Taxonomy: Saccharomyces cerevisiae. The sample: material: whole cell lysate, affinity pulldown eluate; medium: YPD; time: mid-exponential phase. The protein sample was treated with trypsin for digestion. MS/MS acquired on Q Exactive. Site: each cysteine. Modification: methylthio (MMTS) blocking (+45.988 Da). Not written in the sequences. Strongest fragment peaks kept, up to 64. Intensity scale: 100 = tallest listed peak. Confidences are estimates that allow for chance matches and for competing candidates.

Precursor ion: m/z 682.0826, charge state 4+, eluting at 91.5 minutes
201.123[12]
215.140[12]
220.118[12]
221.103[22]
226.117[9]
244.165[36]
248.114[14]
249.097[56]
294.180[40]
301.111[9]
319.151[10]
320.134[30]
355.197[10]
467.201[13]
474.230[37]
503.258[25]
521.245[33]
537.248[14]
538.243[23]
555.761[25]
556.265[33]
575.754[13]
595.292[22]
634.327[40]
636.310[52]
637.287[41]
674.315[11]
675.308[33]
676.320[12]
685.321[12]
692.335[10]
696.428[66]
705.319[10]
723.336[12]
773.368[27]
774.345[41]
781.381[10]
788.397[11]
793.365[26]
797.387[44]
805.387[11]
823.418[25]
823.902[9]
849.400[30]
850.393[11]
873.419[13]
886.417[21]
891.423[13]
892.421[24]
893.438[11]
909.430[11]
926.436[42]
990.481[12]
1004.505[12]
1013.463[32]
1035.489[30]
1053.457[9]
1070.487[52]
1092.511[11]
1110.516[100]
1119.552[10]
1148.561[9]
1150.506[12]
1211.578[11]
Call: QHAFAHIESHLDKTPSEYIQW(+31.99)R - 40%
Explained peaks: y3 (521.245) | y4 (634.327) | y5 (797.387) | y6 (926.436) | y7 (1013.463) | y8 (1110.516) | y8++ (555.761) | y9 (1211.578) | b6 (692.335) | b11++ (636.310) | y8-H2O (1092.511) | b2-H2O (248.114) | b2-NH3 (249.097) | b3-H2O (319.151) | b3-NH3 (320.134) | b4-NH3 (467.201) | b5-H2O (537.248) | b5-NH3 (538.243) | b6-H2O (674.315) | b6-NH3 (675.308) | b12-NH3++ (685.321) | b16-H2O++ (891.423) | y8++ isotope (556.265)